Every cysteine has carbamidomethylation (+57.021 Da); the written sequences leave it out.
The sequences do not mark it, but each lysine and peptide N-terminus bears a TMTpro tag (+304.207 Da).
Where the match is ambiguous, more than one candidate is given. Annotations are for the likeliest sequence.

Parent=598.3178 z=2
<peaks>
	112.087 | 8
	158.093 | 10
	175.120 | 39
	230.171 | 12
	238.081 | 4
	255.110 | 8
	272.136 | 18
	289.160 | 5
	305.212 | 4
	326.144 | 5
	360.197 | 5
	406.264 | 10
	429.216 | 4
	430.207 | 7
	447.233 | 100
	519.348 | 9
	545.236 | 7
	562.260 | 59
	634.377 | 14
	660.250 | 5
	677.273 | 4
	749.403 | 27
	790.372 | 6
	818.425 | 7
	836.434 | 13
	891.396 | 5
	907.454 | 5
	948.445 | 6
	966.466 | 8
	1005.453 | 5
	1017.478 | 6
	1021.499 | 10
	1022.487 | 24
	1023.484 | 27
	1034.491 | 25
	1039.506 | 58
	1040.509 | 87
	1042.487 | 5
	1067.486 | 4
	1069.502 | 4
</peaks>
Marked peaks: 447.233 = y4; 562.260 = y5; 175.120 = y1; 749.403 = b4; 272.136 = y2-17; 634.377 = b3; 836.434 = b5; 158.093 = y1-17; 406.264 = b1; 519.348 = b2; 112.087 = imm(R-17); 430.207 = y4-17; 818.425 = b5-18; 545.236 = y5-17; 790.372 = y7; 360.197 = y3; 289.160 = y2
Call: TLDDSANR
Confidence: 0.99
Modified residues: only the fixed ones | Formula: C42[13C]7H83N13[15N]2O19 | Monoisotopic mass: 1194.6165 Da | Cleavages seen: 7 of 7 | From protein: Adenylosuccinate lyase (Adsl, P54822) | Location: 330-337 | Neutral mass: 1194.621 Da | Order not shown by the fragments: none

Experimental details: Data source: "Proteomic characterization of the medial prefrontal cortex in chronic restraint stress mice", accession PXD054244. Source organism: Mus musculus. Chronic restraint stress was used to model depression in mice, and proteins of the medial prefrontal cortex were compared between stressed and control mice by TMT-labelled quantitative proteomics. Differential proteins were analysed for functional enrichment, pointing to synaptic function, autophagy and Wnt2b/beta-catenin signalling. Experimental condition: material: medial prefrontal cortex. Proteins were proteolysed with trypsin. The instrument used was Orbitrap Fusion Lumos.